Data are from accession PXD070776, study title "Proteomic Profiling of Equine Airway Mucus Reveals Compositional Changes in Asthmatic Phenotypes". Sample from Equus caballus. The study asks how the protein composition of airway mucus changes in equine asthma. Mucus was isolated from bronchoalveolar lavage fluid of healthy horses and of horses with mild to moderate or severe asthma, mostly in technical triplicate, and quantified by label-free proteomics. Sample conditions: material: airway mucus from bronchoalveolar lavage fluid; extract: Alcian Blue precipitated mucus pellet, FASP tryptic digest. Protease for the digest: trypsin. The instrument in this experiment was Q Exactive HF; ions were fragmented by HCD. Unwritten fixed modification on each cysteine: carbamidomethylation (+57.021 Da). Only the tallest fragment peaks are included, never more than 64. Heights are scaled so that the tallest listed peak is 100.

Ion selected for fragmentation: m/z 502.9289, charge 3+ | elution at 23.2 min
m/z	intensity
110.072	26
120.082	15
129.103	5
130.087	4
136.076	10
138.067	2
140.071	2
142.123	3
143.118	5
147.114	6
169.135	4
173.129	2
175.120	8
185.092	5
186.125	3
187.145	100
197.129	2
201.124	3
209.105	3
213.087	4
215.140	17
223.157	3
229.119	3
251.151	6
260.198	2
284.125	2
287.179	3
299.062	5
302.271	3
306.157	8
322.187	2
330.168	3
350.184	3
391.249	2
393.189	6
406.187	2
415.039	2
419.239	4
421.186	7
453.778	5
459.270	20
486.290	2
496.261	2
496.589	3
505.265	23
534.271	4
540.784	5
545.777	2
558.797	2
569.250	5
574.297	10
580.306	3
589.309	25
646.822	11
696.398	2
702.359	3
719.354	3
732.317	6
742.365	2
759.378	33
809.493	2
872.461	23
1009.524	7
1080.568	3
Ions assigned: 187.145 = a2+; 759.378 = y7+; 110.072 = imm. H; 589.309 = y11++; 505.265 = y9++; 872.461 = y8+; 459.270 = y4+; 215.140 = b2+; 646.822 = y12++; 574.297 = y5+; 175.120 = y1+; 306.157 = internal PAH; 421.186 = internal DPAH; 1009.524 = y9+; 251.151 = internal HL; 185.092 = internal DP-CO; 540.784 = y10++; 419.239 = internal PAHL; 213.087 = internal DP; 330.168 = b3+; 209.105 = internal AH; 223.157 = internal HL-CO; 201.124 = internal LD-CO; 702.359 = y6+; 1080.568 = y10+; 229.119 = internal LD; 197.129 = b2-H2O+; 284.125 = internal DPA; 322.187 = internal AHL
Putative peptide: TLDPAHLGQN[Deamidated]GVQR [0.99]
Modified residues: deamidation on N10
Molecular formula: C63H103N21O22
Intensity explained: 74%
Bond coverage: 10 of 13
Protein: Complement C3 (C3, F7BTW7)
Protein positions: 945-958
Observed mass: 1505.765 Da
Order not shown by the fragments: T1-L2, G11-Q13